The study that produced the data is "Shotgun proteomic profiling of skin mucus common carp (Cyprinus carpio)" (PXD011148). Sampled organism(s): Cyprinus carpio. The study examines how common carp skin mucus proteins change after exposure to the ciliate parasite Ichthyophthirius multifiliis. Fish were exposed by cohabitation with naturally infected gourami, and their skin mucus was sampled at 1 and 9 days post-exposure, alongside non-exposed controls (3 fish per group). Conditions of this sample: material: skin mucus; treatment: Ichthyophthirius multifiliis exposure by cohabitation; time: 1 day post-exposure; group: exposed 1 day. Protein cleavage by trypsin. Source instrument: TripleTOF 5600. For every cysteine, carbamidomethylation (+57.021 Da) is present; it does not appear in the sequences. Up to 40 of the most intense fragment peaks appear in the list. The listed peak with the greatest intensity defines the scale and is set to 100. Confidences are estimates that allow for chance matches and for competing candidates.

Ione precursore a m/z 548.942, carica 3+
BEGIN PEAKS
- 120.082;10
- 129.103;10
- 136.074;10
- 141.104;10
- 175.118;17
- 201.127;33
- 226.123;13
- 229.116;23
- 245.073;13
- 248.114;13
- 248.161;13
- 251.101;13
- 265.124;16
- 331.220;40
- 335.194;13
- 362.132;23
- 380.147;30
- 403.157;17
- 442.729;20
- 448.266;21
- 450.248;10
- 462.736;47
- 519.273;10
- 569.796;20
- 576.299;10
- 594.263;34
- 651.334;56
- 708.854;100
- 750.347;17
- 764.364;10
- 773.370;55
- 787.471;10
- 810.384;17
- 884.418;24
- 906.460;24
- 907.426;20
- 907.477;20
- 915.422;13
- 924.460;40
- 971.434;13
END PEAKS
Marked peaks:
175.118  y1
331.220  y2
924.460  y7
462.736  y7²⁺
519.273  y8²⁺
569.796  y9²⁺
651.334  y10²⁺
708.854  y11²⁺
773.370  y12²⁺
229.116  b2
576.299  y4-NH3
810.384  y6-NH3
906.460  y7-H2O
907.426  y7-NH3
764.364  y12-H2O²⁺
201.127  a2
245.073  internal ED
120.082  imm F
136.074  imm Y
Ranking:
#1 VEDYTLPAYFDRR 0.90
Mods: none | Calculated mass: 1643.7944 Da | Explained intensity: 61% | Backbone bonds with an ion: 8 of 12 | Stretches of unproven order: P7-D11